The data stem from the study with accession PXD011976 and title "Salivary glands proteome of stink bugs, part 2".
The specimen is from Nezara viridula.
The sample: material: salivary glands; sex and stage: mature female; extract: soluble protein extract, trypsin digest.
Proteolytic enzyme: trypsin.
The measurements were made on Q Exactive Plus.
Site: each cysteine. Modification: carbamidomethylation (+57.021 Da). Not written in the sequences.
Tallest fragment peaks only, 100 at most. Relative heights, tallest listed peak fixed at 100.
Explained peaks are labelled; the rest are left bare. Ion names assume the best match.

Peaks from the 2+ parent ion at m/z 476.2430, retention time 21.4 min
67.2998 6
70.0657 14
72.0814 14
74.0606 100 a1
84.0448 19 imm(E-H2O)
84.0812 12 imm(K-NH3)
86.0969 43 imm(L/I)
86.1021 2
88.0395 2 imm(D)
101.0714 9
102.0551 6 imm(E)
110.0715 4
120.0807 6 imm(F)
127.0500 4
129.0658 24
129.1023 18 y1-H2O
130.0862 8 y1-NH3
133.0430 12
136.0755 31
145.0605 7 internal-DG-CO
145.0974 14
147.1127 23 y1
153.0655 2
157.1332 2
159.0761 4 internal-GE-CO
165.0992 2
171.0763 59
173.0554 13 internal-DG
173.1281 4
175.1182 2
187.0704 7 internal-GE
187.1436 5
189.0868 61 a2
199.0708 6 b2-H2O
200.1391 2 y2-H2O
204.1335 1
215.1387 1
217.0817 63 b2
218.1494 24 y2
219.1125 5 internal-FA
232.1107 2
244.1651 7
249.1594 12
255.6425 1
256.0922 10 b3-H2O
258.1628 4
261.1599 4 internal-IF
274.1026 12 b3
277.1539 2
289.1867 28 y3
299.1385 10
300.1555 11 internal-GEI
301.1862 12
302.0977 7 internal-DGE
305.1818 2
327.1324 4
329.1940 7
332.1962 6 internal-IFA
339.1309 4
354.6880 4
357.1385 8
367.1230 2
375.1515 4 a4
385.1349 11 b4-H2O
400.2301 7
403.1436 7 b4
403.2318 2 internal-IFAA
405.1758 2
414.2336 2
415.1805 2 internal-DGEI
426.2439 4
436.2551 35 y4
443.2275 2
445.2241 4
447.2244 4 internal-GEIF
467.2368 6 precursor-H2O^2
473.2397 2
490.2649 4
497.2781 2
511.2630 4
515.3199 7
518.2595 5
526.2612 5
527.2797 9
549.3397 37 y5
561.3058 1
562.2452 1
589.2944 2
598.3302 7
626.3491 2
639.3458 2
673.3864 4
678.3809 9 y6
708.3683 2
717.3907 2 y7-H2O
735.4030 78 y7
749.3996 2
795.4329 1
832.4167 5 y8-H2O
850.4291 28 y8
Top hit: TDGEIFAAK
Estimated confidence: confident, 99%
Formula: C42H66N10O15 | Calculated monoisotopic mass: 950.4709 Da | Precursor mass error: +0.6 ppm | Matched intensity: 66% | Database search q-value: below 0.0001 | Species: Nezara viridula | Neutral mass: 950.471 Da
Further peaks fit a co-eluting peptide: APQTQICVQAPGR, charge 3, m/z 475.91; its peaks: y1 175.1182, y3 329.1940, y4 400.2301, b5 526.2612, b6 639.3458